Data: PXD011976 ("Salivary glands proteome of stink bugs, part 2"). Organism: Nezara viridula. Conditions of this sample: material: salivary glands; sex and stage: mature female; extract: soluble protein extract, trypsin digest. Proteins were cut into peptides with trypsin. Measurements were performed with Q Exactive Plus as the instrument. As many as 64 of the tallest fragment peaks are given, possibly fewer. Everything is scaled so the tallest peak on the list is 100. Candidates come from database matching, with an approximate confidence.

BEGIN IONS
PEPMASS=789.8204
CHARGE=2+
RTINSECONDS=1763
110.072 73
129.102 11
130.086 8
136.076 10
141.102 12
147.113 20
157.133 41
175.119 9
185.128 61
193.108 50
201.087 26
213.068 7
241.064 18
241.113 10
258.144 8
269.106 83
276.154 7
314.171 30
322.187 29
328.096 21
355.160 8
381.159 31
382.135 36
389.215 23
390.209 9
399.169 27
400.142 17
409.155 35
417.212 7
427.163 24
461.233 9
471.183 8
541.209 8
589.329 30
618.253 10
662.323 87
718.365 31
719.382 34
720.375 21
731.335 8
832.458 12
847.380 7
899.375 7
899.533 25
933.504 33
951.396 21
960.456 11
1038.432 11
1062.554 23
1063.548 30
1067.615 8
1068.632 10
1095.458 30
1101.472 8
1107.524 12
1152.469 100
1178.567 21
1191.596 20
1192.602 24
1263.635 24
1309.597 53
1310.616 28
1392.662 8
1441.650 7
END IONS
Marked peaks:
ion	m/z
y1	175.119
y2	322.187
y5	662.323
y7	951.396
y8	1038.432
y9	1095.458
y10	1152.469
b2	241.064
b3	328.096
b4	427.163
b6	541.209
b4-H2O	409.155
a2	213.068
a4	399.169
Ranking:
1. C(pyrocam)PSVGGSC(cam)EPNEFR: 75%
Neutral mass: 1577.626 Da